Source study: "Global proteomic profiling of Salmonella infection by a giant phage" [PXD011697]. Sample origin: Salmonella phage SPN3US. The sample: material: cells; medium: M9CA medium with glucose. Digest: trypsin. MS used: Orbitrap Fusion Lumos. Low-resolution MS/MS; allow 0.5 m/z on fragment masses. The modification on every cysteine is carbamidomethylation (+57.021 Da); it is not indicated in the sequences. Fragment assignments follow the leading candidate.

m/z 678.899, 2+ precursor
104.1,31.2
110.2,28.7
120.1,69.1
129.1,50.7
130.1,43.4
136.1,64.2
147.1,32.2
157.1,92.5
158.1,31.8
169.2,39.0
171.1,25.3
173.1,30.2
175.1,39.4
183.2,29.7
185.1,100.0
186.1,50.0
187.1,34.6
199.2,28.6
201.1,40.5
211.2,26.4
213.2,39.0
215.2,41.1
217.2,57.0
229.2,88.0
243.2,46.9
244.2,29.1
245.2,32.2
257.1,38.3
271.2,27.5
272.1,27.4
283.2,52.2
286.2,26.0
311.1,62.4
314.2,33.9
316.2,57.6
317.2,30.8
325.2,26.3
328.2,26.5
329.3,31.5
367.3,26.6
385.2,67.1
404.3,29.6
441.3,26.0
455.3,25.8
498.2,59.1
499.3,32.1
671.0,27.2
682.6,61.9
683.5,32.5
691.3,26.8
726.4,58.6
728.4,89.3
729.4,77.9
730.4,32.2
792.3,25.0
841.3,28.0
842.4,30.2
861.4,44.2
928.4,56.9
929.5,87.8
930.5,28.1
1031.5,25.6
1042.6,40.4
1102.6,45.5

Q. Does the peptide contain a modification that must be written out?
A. The answer is no.

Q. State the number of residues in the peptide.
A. The peptide is 13 residues long.

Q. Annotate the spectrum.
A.
y1 +K 147.1
y4 +SVA 404.3
y7 +PNL 728.4
y9 +SL 928.4
b2 +AI 185.1
b7 726.4
y1-H2O 129.1
b5-H2O 498.2
a2 157.1
b3 or y6(2+) 316.2
imm(M) 104.1

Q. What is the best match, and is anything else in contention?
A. AIMLSLPNLSVAK
Conf.: 99%
Alternative assignments: nothing close

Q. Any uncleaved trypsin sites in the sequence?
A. Zero.

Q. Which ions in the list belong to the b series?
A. b2 and b7.

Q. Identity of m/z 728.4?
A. m/z 728.4 is labelled y7, which refers to the last 7 residues (PNLSVAK), charge 1+.

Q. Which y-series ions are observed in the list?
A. y1, y4, y7 and y9.